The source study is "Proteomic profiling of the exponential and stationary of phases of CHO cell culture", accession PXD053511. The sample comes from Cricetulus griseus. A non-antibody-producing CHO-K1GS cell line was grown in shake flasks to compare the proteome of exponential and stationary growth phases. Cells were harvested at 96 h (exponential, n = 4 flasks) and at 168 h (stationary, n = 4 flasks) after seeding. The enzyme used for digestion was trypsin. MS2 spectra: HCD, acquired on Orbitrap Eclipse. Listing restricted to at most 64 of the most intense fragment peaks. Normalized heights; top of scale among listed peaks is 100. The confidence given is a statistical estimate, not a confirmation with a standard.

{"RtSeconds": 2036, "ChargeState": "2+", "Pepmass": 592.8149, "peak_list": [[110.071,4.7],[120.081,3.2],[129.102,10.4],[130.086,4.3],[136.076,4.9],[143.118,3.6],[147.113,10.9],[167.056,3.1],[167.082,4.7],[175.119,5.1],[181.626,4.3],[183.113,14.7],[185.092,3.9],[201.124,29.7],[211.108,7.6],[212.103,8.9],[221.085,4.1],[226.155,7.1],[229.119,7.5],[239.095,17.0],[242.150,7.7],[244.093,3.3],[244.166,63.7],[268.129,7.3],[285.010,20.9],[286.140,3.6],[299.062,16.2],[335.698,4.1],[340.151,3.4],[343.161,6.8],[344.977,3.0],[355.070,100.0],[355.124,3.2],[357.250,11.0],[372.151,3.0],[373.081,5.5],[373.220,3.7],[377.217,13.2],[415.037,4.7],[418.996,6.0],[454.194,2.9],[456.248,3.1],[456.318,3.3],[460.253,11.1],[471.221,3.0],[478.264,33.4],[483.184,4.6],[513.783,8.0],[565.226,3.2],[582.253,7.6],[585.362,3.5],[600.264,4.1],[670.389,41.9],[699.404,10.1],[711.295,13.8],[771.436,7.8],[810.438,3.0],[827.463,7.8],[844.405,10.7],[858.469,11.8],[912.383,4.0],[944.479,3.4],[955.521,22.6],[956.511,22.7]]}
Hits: {"EVEQNEVIPK": "99%"}
Calculated mass: 1183.6085 Da | Precursor error: +5.7 ppm | Intensity explained: 35% | Bonds covered: 8 of 9 | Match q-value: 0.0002 | Protein match: Syndecan (Sdc4, G3HLT3) | Location: 109-118 | Observed mass: 1183.615 Da | Order not fixed by the main ion series: E1-V2
Fragment ions:
244.17 y2
201.12 a2
956.51 y8
711.30 b6-H2O
357.25 y3
147.11 y1
129.10 y1-H2O
699.40 y6
827.46 y7
211.11 b2-H2O
582.25 b5-H2O
229.12 b2
226.16 y2-H2O
343.16 internal NEV
130.09 y1-NH3
600.26 b5
585.36 y5
340.15 b3-H2O
456.32 y4
456.25 internal NEVI
372.15 internal EQN
471.22 internal VEQN
810.44 y7-NH3
Likely also present: ASAPSTPLSPTR [z=2] - y1 175.12, y3 373.22, y4 460.25, y6 670.39, y7 771.44, y8 858.47, y9 955.52